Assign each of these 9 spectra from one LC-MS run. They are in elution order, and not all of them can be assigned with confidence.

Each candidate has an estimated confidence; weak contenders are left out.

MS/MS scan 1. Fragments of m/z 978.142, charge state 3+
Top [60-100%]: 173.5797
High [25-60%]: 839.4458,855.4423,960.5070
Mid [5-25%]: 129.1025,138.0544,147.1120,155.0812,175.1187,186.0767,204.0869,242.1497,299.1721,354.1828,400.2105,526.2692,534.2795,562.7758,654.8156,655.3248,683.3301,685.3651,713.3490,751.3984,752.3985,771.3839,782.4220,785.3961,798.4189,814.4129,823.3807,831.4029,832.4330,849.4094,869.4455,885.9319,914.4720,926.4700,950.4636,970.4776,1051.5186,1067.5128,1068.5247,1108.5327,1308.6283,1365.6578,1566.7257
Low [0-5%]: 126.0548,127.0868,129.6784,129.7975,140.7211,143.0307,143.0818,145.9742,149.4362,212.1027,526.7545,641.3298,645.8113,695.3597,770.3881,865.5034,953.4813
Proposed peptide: not identified
Neutral mass: 2931.404 Da

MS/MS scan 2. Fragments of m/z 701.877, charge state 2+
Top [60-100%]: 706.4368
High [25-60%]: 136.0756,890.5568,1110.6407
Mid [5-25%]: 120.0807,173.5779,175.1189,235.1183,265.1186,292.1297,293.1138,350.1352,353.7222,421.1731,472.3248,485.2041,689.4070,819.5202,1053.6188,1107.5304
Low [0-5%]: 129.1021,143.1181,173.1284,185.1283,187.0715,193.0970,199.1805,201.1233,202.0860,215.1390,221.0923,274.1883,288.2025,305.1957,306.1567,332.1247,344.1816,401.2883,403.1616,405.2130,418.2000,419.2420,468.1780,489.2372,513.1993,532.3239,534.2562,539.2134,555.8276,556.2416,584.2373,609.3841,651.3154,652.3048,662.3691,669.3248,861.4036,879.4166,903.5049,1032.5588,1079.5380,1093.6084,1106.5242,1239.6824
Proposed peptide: unassigned
Neutral mass: 1401.739 Da

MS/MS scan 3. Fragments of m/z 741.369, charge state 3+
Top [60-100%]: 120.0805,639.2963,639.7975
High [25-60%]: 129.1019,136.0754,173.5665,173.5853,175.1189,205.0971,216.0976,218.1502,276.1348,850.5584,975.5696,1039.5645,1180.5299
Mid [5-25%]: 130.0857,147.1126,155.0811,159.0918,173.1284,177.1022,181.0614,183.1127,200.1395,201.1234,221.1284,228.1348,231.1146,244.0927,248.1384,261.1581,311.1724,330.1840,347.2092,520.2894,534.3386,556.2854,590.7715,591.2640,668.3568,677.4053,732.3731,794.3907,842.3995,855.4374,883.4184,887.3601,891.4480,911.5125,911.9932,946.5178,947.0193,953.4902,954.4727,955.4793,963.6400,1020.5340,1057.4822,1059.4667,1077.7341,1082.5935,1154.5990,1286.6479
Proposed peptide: FGAVFLWDTGSSVGEITGHNK
Certainty: 75%
Other possibilities: none of these (25%)
Neutral mass: 2221.085 Da
Annotated peaks:
120.0805  Imm-F
276.1348  b3
205.0971  b2
129.1019  y1-H2O
147.1126  y1
855.4374  y8
228.1348  internal GAV
159.0918  Imm-W
261.1581  y2
556.2854  y5
1286.6479  y13
248.1384  a3
177.1022  a2
842.3995  y16-NH3 2+
130.0857  y1-NH3

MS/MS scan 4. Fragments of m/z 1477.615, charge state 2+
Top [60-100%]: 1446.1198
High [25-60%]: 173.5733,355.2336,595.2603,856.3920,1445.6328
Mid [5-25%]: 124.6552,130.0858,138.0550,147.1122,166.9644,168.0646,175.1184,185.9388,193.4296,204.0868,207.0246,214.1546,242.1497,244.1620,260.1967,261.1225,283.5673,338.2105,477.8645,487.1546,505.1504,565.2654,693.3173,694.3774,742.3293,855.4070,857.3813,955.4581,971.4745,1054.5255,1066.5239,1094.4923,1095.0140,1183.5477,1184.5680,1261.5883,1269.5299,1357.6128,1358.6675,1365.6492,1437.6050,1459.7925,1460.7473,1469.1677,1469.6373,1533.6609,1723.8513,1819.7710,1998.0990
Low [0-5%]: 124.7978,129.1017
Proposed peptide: [Acetyl]-MEDSM[Oxidation]DMDMSPLRPQNYLFGC[Methylthio]ELK
Certainty: 55%
Other possibilities: [Acetyl]-MEDSMDM[Oxidation]DMSPLRPQNYLFGC[Methylthio]ELK (25%); [Acetyl]-MEDSMDMDM[Oxidation]SPLRPQNYLFGC[Methylthio]ELK (5%); none of these (15%)
Same sequence; the site is what is uncertain.
Protein match: Nucleophosmin (Npm1, Q61937)
Protein's organism: Mus musculus
Neutral mass: 2953.215 Da
Annotated peaks, taking the likeliest candidate:
595.2603  y5
742.3293  y6
971.4745  y16 2+
855.4070  y7
260.1967  y2
1357.6128  y11
130.0858  y1-NH3
1094.4923  y18 2+
147.1122  y1
1723.8513  y14
487.1546  b4-H2O
505.1504  b4
129.1017  y1-H2O

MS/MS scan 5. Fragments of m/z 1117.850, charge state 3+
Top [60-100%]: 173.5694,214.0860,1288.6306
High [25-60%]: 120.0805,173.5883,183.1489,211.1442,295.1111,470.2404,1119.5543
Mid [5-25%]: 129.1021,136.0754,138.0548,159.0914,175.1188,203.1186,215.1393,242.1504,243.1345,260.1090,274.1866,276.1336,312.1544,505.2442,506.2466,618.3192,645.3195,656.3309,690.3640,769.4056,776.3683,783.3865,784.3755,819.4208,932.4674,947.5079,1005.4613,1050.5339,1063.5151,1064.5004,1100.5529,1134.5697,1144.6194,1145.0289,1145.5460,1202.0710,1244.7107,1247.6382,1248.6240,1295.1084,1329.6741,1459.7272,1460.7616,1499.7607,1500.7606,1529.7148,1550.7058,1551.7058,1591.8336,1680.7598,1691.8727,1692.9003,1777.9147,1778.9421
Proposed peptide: FM[Oxidation]PIMQWLYFDALEC[Methylthio]LPEDKEALTEEK
Certainty: 90%
Protein match: Ubiquitin-like modifier-activating enzyme 1 (Uba1, Q02053)
Protein's organism: Mus musculus
Neutral mass: 3350.528 Da
Annotated peaks:
1288.6306  y11
120.0805  Imm-F
295.1111  b2
506.2466  y4
136.0754  Imm-Y
947.5079  y8
769.4056  internal PIMQWL
690.3640  y6
1551.7058  y13 isotope
1529.7148  b25-H2O 2+
505.2442  b4
129.1021  y1-H2O
1550.7058  y13
159.0914  Imm-W
1063.5151  b8
819.4208  y7
1145.0289  y19 2+

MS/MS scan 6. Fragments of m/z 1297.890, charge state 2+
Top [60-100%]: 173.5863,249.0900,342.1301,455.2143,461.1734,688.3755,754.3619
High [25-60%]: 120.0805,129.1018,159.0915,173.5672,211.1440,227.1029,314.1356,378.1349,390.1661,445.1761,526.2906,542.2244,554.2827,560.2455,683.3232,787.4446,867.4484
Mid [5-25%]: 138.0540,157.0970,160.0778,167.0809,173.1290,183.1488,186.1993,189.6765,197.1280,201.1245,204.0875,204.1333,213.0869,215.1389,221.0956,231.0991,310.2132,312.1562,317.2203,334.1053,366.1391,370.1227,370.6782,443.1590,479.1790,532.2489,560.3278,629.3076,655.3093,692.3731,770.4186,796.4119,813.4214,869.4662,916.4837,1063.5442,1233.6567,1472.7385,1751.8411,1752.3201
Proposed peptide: none found
Neutral mass: 2593.765 Da

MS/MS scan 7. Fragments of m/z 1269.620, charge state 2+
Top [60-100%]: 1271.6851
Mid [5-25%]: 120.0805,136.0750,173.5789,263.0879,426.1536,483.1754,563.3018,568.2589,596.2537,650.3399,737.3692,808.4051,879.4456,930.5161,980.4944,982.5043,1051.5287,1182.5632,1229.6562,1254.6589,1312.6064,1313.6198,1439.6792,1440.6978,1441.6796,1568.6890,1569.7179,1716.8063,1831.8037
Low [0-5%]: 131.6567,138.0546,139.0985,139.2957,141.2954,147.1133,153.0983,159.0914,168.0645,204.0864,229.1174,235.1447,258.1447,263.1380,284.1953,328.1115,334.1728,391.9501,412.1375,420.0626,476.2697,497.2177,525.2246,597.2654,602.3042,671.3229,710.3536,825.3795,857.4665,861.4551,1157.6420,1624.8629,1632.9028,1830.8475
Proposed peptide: unknown
Neutral mass: 2537.225 Da
Seems to contain ions of: LC[Methylthio]YVALDFEQEMATAASSSSLEK (2+, m/z 1270.07): y1 147.1133, b2 263.0879, b3 426.1536, y4 476.2697, y5 563.3018, b5 596.2537, y6 650.3399, y7 737.3692, y8 808.4051, y9 879.4456, y10 980.4944, y11 1051.5287, y12 1182.5632

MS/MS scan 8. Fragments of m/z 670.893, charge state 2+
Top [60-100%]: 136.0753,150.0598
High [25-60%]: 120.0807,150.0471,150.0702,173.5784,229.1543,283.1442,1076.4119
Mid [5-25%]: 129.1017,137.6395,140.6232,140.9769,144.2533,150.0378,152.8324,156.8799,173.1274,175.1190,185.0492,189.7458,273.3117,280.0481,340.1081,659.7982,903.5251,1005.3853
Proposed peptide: unidentified
Neutral mass: 1339.771 Da

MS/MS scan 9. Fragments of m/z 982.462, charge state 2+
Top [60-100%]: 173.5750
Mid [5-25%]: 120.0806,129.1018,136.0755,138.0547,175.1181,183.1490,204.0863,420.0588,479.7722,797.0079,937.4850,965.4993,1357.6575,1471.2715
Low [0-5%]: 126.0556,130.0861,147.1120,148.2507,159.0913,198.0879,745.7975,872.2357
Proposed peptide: unknown
Neutral mass: 1962.909 Da

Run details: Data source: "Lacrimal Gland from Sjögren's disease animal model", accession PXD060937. Source species: Mus musculus. Proteolytic enzyme: trypsin. Instrument used: Orbitrap Fusion ETD. Fragmentation used: HCD.